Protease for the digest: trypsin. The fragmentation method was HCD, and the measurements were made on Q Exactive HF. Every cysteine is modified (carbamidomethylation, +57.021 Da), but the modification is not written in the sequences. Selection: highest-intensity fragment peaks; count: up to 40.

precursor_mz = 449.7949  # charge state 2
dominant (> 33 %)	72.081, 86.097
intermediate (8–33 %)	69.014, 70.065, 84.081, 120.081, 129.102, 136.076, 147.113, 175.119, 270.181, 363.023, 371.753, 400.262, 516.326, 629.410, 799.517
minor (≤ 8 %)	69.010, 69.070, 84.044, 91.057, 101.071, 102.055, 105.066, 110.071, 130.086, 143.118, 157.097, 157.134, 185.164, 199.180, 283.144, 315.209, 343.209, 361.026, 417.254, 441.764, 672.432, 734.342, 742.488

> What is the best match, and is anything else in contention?
VGIIVNKR
Conf.: near certain, 99%

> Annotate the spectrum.
- V immonium, 72.081
- K-NH3 immonium, 84.081
- L/I immonium, 86.097
- a2, 129.102
- b2, 157.097
- y1, 175.119
- b3, 270.181
- y5^2, 315.209
- y6^2, 371.753
- y7^2, 400.262
- y3, 417.254
- y4, 516.326
- y5, 629.410
- y6, 742.488
- y7, 799.517